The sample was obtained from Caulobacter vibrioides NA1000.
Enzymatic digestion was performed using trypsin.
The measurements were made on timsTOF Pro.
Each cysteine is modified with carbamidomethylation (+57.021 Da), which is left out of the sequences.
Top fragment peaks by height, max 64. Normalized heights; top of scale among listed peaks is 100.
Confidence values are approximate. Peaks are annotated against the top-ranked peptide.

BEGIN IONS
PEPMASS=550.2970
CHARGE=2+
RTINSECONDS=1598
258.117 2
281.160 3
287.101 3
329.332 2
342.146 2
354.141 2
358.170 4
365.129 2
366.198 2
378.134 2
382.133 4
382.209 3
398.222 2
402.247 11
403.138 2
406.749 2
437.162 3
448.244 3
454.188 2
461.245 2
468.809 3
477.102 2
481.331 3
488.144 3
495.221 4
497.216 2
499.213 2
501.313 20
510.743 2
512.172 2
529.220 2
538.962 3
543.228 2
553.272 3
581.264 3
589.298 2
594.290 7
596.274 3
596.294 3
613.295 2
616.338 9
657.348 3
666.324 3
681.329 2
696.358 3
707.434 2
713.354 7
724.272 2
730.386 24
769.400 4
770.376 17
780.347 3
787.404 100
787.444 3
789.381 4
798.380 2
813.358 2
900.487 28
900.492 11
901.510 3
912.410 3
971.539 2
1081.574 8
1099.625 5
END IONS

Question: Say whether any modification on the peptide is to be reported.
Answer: Modifications to report: none.

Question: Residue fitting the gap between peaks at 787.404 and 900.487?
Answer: Observed difference: 113.083. Matching residue: leucine or isoleucine (L/I). Residue mass: 113.084.

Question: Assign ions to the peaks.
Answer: {"402.247": "y(3)+ +NLR", "501.313": "y(4)+ +V", "616.338": "y(5)+ +D", "730.386": "y(6)+ +N", "787.404": "y(7)+ +G", "900.487": "y(8)+ +L", "971.539": "y(9)+ +A", "713.354": "y(6)-NH3+", "769.400": "y(7)-H2O+", "770.376": "y(7)-NH3+", "581.264": "b(7)-H2O+", "681.329": "b(8)-NH3+"}

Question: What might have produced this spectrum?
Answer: GAALGNDVNLR, very strong

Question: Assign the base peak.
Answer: m/z 787.404 is y(7)+: the last 7 residues (GNDVNLR), charge 1+.

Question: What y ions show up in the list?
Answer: y3, y4, y5, y6, y7, y8 and y9.